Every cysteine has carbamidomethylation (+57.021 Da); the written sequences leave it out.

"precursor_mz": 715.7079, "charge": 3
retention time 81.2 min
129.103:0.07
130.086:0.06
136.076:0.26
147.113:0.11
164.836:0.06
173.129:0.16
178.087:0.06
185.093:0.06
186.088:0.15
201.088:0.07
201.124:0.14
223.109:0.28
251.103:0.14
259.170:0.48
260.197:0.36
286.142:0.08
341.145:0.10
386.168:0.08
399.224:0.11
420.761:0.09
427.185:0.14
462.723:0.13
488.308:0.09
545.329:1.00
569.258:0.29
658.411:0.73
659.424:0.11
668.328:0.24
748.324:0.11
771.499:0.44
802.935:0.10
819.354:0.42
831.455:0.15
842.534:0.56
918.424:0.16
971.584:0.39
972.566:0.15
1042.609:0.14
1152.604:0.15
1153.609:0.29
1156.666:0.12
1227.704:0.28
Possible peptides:
* YSPDVDAAVANAEAILGLDIK [secure]
Modifications: none
Formula: C95H153N23O33
Monoisotopic mass: 2144.1001 Da
Error: +0.8 ppm
Bond coverage: 14 of 20
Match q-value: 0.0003
Stretches of unproven order: Y1-S2, P3-A7, L18-D19
Fragment annotation:
147.113	y(1)
260.197	y(2)
488.308	y(4)
545.329	y(5)
658.411	y(6)
771.499	y(7)
842.534	y(8)
971.584	y(9)
1042.609	y(10)
1156.666	y(11)
1227.704	y(12)
251.103	b(2)
748.324	b(7)
819.354	b(8)
918.424	b(9)
129.103	y(1)-H2O
130.086	y(1)-NH3
223.109	a(2)
185.093	internal SP
186.088	internal AN
201.088	internal AE
286.142	internal VDA
386.168	internal ANAE
399.224	internal LGLD
427.185	internal PDVD
569.258	internal PDVDAA
136.076	Imm-Y

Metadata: The proteins were cleaved with trypsin. Instrument and fragmentation method: Q Exactive, HCD.